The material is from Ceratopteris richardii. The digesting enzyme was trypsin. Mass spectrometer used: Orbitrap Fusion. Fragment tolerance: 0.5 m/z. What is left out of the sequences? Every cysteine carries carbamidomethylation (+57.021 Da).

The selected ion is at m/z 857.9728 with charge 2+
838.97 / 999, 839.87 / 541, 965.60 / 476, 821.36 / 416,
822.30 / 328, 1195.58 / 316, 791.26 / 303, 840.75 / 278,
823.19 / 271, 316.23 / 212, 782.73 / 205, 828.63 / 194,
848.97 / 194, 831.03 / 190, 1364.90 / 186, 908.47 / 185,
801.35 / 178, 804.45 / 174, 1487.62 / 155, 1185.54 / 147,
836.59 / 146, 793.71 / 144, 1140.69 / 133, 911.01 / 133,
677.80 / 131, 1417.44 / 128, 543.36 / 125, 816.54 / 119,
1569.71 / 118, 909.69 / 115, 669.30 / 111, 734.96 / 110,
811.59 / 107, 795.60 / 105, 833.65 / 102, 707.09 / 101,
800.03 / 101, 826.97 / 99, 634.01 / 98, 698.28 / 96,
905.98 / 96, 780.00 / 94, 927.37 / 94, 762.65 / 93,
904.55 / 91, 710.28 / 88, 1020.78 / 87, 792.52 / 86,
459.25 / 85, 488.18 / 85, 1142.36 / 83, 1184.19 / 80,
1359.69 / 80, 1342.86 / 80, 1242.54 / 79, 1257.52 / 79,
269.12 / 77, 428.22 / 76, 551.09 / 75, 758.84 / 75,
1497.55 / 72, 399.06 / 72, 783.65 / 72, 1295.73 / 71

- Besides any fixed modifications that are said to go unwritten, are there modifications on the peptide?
  Nope.

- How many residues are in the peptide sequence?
  17 amino acid residues.

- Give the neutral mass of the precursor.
  1713.931 Da, obtained as 2 × (m/z − 1.00728).

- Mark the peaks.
  y5 459.25, y10 908.47, y11 +G 965.60, y13 +TE 1195.58, y15 +EY 1487.62, b11 1185.54, y16-17 1569.71, b13-18 1295.73, precursor-18^2 848.97

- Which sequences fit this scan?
  KVEYTEGPPLAAGGVVK, probability 0.99

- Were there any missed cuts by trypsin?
  1, C-terminal to K1.

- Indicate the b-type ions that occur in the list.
  b11.